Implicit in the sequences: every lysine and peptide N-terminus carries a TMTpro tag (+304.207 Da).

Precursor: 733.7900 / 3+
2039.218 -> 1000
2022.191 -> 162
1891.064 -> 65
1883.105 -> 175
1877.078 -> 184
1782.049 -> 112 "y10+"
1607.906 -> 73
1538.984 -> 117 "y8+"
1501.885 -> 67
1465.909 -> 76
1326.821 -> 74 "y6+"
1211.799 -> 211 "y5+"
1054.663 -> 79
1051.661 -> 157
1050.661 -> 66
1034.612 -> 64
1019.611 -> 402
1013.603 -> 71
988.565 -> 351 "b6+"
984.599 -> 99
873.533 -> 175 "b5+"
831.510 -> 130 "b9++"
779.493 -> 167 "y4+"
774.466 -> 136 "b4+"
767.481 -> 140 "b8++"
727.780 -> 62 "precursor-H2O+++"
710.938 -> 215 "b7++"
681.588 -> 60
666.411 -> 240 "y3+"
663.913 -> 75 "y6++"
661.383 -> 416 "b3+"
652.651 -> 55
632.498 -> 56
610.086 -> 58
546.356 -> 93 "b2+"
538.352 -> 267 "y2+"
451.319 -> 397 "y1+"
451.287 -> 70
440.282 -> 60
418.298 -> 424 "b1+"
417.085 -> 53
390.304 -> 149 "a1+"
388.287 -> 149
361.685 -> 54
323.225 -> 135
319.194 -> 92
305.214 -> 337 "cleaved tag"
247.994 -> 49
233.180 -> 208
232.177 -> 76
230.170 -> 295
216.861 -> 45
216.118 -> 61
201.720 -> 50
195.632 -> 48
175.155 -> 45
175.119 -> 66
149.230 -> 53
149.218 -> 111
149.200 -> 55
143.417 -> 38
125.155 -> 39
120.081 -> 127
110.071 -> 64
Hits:
#1 LQDLVDKLQSK (99%)
Modified residues: only the fixed ones; Formula: C80[13C]21H174N18[15N]6O28; Theoretical neutral mass: 2198.3456 Da; Precursor error: +1.2 ppm; Explained intensity: 46%; Cleavages seen: 10 of 10; Protein match: Myosin-1 (Myh1, Q5SX40); Location: 1871-1881; Order not fixed by the main ion series: none

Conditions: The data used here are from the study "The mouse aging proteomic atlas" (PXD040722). The sample was taken from Mus musculus. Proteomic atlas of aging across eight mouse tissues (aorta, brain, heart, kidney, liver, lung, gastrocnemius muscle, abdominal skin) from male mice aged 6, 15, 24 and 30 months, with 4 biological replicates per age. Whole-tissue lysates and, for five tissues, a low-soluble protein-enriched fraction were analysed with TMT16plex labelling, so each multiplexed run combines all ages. Sample conditions: strain: C57BL/6J; genotype: wild type; mixed in run: ages 6, 15, 24 and 30 months. Digestion: trypsin. Run on Orbitrap Fusion Lumos.